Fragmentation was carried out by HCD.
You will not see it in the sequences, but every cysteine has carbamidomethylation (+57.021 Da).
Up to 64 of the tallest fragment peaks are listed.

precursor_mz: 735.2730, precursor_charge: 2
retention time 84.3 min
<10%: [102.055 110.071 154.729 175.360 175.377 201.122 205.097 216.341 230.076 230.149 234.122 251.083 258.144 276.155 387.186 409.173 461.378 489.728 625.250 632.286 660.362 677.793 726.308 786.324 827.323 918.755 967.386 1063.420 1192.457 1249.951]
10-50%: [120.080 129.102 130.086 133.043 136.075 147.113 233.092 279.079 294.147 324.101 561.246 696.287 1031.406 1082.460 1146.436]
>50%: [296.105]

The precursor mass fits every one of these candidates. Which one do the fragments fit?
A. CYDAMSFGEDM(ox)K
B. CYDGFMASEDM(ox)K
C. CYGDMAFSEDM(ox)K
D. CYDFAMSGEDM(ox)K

B; CYDGFMASEDM(ox)K. Totals of matched b and y ions: 6 for A, 9 for B, 6 for C and 6 for D.

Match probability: 99%
Peaks accounted for: 102.055 (immonium E); 120.080 (immonium F); 129.102 (y1-18); 130.086 (y1-17); 133.043 (a1); 136.075 (immonium Y); 147.113 (y1); 205.097 (GF internal); 230.149 (y2-64); 294.147 (y2); 296.105 (a2); 324.101 (b2); 409.173 (y3); 561.246 (y5-64); 625.250 (y5); 632.286 (y6-64); 696.287 (y6); 827.323 (y7); 1031.406 (y9); 1146.436 (y10)